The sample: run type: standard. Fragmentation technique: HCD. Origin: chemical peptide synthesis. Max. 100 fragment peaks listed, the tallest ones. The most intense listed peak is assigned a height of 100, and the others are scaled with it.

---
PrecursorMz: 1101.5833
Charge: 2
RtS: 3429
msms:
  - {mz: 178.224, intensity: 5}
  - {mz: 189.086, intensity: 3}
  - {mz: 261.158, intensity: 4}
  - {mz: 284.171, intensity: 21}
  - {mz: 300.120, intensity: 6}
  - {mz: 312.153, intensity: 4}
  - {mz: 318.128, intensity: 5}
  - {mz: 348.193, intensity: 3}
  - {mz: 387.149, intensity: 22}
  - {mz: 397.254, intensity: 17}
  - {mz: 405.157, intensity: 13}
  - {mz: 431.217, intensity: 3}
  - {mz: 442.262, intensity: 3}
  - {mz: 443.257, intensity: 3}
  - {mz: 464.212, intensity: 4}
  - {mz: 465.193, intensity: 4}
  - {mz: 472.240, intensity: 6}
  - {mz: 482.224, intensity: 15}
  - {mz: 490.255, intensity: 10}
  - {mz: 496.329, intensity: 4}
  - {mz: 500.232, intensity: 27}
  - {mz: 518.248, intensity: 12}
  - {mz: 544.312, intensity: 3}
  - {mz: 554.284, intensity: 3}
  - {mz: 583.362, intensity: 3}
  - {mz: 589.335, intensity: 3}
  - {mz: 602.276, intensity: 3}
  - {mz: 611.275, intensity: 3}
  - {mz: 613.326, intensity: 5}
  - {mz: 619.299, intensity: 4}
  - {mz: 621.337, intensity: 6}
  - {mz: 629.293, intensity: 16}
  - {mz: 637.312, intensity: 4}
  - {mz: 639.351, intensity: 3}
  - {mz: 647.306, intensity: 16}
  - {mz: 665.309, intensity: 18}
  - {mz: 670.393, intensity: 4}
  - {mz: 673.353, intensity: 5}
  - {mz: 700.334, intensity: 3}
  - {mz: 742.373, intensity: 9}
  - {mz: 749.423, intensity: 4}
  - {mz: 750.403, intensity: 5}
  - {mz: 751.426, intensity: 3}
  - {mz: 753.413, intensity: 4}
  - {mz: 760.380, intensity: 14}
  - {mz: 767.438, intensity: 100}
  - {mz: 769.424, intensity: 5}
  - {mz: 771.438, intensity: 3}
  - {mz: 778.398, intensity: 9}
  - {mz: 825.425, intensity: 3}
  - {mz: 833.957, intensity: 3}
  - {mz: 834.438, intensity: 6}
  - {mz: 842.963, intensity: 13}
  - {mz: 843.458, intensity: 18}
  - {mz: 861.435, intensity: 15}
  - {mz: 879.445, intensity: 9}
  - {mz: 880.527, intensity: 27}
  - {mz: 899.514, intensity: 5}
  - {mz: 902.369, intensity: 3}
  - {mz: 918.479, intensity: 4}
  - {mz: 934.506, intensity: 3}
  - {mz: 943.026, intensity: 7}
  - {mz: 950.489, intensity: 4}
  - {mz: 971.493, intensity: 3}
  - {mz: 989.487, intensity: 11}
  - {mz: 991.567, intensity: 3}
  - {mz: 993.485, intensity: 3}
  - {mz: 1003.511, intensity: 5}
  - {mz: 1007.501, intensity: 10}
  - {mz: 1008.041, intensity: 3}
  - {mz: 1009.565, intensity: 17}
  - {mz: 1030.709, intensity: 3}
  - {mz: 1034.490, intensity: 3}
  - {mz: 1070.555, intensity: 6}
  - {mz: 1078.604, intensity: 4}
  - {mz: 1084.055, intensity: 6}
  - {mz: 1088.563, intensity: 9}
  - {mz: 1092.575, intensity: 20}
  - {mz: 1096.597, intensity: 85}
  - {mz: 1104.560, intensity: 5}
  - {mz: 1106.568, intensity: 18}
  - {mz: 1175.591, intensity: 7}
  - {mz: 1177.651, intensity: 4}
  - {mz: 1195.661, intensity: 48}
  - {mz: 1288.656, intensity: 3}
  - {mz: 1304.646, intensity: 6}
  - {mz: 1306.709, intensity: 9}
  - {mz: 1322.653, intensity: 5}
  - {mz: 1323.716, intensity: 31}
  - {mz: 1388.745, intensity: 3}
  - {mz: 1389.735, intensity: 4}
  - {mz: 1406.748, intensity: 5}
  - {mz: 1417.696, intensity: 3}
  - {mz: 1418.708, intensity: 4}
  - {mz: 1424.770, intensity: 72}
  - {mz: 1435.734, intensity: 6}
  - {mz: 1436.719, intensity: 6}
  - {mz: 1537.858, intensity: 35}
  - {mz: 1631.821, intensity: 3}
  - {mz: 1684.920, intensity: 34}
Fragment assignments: {"y2 +HK": 284.171, "y3 +I": 397.254, "y4 +V": 496.329, "y5 +S": 583.362, "y6 +S": 670.393, "y7 +P": 767.438, "y8 +L": 880.527, "y9 +E": 1009.565, "y10 +S": 1096.597, "y11 +V": 1195.661, "y12 +Q": 1323.716, "y13 +T": 1424.770, "y14 +L": 1537.858, "y14^2+": 769.424, "y15 +F": 1684.920, "y15^2+": 842.963, "y16^2+ +I": 899.514, "y17^2+ +S": 943.026, "b2 +ST": 189.086, "b3 +E": 318.128, "b4 +S": 405.157, "b5 +I": 518.248, "b6 +F": 665.309, "b7 +L": 778.398, "b8 +T": 879.445, "b9 +Q": 1007.501, "b10 +V": 1106.568, "b12 +SE": 1322.653, "b13 +L": 1435.734, "y7-18": 749.423, "y7-17": 750.403, "y9-18": 991.567, "y10-18": 1078.604, "y11-18": 1177.651, "y11-18^2+": 589.335, "y12-17": 1306.709, "y13-18": 1406.748, "y15-18^2+": 833.957, "y15-17^2+": 834.438, "y17-17^2+": 934.506, "b3-18": 300.120, "b4-18": 387.149, "b5-18": 500.232, "b6-18": 647.306, "b7-18": 760.380, "b8-18": 861.435, "b9-18": 989.487, "b10-18": 1088.563, "b11-18": 1175.591, "b12-18": 1304.646, "b13-18": 1417.696, "b13-17": 1418.708, "precursor-18^2+": 1092.575, "internal IF": 261.158, "internal SIF": 348.193, "internal LTQV": 442.262, "internal PSSVIH": 621.337, "y15^2+ iso1": 843.458}
First choice: STESIFLTQVSELPSSVIHK
How sure: 99%
Next best: nothing close
Modifications: none
Theoretical neutral mass: 2201.1580 Da
Explained intensity: 82%
Cleavages seen: 17 of 19
Order not fixed by the main ion series: S1-T2, H19-K20